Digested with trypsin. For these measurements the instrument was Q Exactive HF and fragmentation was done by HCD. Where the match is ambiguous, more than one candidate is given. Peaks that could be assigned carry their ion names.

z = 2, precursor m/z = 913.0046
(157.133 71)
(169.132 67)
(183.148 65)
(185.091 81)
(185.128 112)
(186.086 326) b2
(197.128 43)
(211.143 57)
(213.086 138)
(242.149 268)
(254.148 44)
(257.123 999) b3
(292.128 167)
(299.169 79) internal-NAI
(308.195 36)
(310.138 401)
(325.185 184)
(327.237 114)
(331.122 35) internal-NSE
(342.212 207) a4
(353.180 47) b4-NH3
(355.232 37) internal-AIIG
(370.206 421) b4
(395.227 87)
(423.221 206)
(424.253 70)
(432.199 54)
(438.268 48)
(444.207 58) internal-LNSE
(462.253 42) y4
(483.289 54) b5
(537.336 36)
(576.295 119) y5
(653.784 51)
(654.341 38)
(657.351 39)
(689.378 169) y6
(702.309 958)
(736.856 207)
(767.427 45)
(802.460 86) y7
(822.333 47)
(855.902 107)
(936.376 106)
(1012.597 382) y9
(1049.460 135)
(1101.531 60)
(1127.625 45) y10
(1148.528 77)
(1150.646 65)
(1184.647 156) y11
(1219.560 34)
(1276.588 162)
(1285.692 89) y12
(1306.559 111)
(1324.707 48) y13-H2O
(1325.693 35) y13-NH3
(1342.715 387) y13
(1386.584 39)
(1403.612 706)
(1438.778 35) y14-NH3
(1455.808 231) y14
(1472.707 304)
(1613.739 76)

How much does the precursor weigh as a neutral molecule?
Using (m/z − 1.00728) × 2, the mass is 1823.995 Da.

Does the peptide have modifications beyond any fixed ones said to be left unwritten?
No reportable modification.

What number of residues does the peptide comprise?
18 residues.

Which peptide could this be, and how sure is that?
1. ANAIIGTGDPIILNSEVK [0.99]

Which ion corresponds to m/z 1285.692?
It is y12 at m/z 1285.692: the last 12 residues (TGDPIILNSEVK), charge 1+.

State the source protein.
Fumarylacetoacetate hydrolase domain-containing protein 2-like (LOC116302201, A0A6P8IKK9, Actinia tenebrosa), residues 109 to 126.

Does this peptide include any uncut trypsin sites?
Zero.

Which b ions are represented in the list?
b2, b3, b4 and b5.